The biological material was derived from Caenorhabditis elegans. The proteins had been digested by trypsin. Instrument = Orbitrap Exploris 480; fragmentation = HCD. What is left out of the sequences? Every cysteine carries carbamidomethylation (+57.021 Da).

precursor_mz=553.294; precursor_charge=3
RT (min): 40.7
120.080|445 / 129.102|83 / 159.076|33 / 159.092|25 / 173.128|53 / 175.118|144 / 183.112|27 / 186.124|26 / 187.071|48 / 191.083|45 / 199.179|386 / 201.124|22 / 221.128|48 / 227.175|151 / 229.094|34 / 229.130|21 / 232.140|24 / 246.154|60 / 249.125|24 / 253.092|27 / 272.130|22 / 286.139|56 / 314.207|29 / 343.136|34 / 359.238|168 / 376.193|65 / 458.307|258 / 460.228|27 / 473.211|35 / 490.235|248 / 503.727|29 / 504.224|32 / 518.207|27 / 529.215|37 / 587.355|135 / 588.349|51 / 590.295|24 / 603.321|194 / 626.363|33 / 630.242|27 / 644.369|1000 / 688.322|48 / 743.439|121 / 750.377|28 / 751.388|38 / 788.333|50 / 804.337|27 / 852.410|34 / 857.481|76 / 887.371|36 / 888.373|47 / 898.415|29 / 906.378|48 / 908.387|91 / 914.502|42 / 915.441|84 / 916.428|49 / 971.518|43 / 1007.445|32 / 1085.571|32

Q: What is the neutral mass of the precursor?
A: Evaluating 3 × (m/z − 1.00728) gives 1656.860 Da.

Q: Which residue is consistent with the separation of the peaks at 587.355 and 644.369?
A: Measured gap 57.014 versus residue mass 57.021: a match to glycine (G).

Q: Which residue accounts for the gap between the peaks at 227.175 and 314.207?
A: Here the gap is 87.032, a match for serine (S) with its residue mass of 87.032.

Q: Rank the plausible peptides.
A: IISMQNGGNVGEVLAR (confident, 99%)

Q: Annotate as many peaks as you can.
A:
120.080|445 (?) / 129.102|83 (?) / 159.076|33 (internal GE-CO) / 159.092|25 (?) / 173.128|53 (internal IS-CO) / 175.118|144 (y1) / 183.112|27 (internal IS-H2O) / 186.124|26 (?) / 187.071|48 (internal GE) / 191.083|45 (?) / 199.179|386 (a2) / 201.124|22 (internal IS) / 221.128|48 (?) / 227.175|151 (b2) / 229.094|34 (internal NGG) / 229.130|21 (y2-NH3) / 232.140|24 (?) / 246.154|60 (y2) / 249.125|24 (?) / 253.092|27 (?) / 272.130|22 (?) / 286.139|56 (internal VGE) / 314.207|29 (b3) / 343.136|34 (internal NGGN) / 359.238|168 (y3) / 376.193|65 (?) / 458.307|258 (y4) / 460.228|27 (?) / 473.211|35 (?) / 490.235|248 (?) / 503.727|29 (?) / 504.224|32 (?) / 518.207|27 (?) / 529.215|37 (?) / 587.355|135 (y5) / 588.349|51 (?) / 590.295|24 (?) / 603.321|194 (?) / 626.363|33 (y6-H2O) / 630.242|27 (?) / 644.369|1000 (y6) / 688.322|48 (?) / 743.439|121 (y7) / 750.377|28 (?) / 751.388|38 (?) / 788.333|50 (?) / 804.337|27 (?) / 852.410|34 (?) / 857.481|76 (y8) / 887.371|36 (?) / 888.373|47 (?) / 898.415|29 (b9-NH3) / 906.378|48 (?) / 908.387|91 (?) / 914.502|42 (y9) / 915.441|84 (b9) / 916.428|49 (?) / 971.518|43 (y10) / 1007.445|32 (?) / 1085.571|32 (y11)

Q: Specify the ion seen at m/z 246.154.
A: That peak, m/z 246.154, is y2: the last 2 residues (AR), charge 1+.

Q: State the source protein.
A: Probable arginine kinase ZC434.8 (ZC434.8, Q27535), residues 234 to 249.